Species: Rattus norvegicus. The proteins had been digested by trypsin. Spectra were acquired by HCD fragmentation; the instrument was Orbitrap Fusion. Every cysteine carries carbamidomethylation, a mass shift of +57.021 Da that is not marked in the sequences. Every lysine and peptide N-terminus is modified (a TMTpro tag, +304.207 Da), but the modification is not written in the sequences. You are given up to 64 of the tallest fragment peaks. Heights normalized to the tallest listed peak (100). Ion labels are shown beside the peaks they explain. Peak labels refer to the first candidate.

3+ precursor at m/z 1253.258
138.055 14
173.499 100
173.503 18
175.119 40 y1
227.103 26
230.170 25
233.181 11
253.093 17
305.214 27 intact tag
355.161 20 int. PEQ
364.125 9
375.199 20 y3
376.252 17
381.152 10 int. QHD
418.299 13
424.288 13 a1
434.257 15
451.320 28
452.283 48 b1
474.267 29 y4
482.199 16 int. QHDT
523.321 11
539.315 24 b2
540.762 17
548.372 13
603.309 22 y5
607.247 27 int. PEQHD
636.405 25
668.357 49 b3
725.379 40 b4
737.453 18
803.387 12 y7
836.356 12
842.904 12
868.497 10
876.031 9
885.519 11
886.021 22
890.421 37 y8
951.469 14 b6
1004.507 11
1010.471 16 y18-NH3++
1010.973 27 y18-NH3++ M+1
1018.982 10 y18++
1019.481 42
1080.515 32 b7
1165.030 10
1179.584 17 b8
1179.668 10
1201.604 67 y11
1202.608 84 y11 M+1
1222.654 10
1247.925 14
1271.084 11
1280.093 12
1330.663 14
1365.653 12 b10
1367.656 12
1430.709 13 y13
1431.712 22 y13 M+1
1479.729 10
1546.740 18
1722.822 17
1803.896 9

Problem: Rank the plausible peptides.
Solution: FSEGPEEVGELQDPEQHDTQPTLSAEEVAER
Confidence in the match: 99%
Other candidates: n/a

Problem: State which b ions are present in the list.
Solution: b1, b2, b3, b4, b6, b7, b8 and b10.

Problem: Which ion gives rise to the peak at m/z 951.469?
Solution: That peak, m/z 951.469, is b6: the first 6 residues (FSEGPE), charge 1+.

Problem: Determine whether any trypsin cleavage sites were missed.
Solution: The peptide contains none.